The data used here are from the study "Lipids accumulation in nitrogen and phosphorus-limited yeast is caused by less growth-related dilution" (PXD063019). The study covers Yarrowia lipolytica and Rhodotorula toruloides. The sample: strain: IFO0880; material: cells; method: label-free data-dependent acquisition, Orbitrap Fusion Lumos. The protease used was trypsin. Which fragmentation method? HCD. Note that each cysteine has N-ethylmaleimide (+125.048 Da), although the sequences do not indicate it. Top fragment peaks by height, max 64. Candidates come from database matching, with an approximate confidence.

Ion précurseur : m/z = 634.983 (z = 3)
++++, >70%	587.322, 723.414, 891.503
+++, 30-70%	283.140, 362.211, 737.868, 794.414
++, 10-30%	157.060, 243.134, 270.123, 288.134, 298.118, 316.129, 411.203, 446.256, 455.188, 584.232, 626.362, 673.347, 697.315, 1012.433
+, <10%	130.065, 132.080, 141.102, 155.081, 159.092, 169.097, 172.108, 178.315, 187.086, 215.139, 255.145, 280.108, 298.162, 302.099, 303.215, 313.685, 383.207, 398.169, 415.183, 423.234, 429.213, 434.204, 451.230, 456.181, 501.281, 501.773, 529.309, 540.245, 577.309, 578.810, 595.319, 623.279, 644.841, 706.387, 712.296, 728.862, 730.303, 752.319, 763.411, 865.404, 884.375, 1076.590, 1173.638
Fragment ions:
303.22: y2
529.31: y4
626.36: y5
313.69: y5++
723.41: y6
362.21: y6++
891.50: y8
446.26: y8++
1076.59: y10
1173.64: y11
587.32: y11++
644.84: y12++
673.35: y13++
737.87: y14++
794.41: y15++
316.13: b2
429.21: b3
730.30: b6
884.38: b8
1012.43: b9
706.39: y6-NH3
501.28: y9-H2O++
501.77: y9-NH3++
578.81: y11-NH3++
728.86: y14-H2O++
298.12: b2-H2O
411.20: b3-H2O
540.25: b4-H2O
712.30: b6-H2O
288.13: a2
141.10: internal PA-CO
155.08: internal PG
169.10: internal PA
215.14: internal LE-CO
243.13: internal LE
283.14: internal PGQ
302.10: internal EGD
398.17: internal DPGQ
415.18: internal LEGD
451.23: internal PGQPA
577.31: internal PPPER
159.09: immonium W
Rank 1: EWLEGDPGQPAPPPERK (50%); else EWIEGDPGQPAPPPERK (50%)
I/L variants: identical fragment masses.
Measured neutral mass: 1901.927 Da